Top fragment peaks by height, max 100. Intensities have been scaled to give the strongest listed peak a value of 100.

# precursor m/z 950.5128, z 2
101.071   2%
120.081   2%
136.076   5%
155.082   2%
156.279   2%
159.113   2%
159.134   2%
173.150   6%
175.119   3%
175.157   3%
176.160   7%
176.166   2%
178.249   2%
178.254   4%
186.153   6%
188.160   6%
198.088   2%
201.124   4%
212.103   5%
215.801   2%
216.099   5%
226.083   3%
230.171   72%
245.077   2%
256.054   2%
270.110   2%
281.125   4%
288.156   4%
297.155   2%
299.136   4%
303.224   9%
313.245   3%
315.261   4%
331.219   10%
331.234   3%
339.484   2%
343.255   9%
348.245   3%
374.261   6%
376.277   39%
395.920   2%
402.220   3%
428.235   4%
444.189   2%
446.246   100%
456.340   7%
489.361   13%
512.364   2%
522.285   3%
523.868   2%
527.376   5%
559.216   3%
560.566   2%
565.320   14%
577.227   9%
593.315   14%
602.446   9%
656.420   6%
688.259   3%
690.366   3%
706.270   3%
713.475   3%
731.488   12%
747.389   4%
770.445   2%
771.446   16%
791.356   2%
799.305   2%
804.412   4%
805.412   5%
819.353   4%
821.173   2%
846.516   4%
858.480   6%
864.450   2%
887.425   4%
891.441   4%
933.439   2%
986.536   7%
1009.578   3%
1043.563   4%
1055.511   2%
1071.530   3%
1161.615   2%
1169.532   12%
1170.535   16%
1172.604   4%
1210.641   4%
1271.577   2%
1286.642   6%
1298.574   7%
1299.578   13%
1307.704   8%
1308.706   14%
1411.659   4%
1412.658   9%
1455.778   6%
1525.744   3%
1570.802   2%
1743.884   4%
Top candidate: (+229.16)-TDFPGGSYDELIK(+229.16)
Confidence: 99%
Modified residues: a TMT 6/10/11-plex tag on the N-terminus and a TMT 6/10/11-plex tag on K13
Chemical formula: C81[13C]8H136N16[15N]2O27
Theoretical neutral mass: 1899.0031 Da
Precursor error: +4.2 ppm
Intensity explained: 58%
Bond coverage: 12 of 12
Protein match: Beta-lactamase domain protein (Dhaf_3607, B8FQT7)
Position in protein: 157-169
Order not fixed by the main ion series: none
Labelled peaks:
446.246  b2
230.171  cleaved tag
376.277  y1
1170.535  b9 isotope
565.320  a3
593.315  b3
489.361  y2
731.488  y4
1169.532  b9
331.219  b1
577.227  PGGSYD internal
602.446  y3
303.224  a1
1307.704  y10
1298.574  b10
136.076  immonium Y
212.103  PGG internal
846.516  y5
299.136  PGGS internal
804.412  b6
891.441  b7
747.389  b5
1411.659  b11
428.235  b2-H2O
1009.578  y6
690.366  b4
713.475  y4-H2O
155.082  PG internal
120.081  immonium F
245.077  DE internal

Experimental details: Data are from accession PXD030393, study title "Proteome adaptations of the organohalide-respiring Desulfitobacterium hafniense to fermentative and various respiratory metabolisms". The specimen is from Desulfitobacterium hafniense DCB-2. The sample: strain: DCB-2; material: cells; extract: OFF-Gel peptide fraction; fraction: 01. The protease here was trypsin. The instrument in this experiment was Orbitrap Fusion Lumos; ions were fragmented by HCD.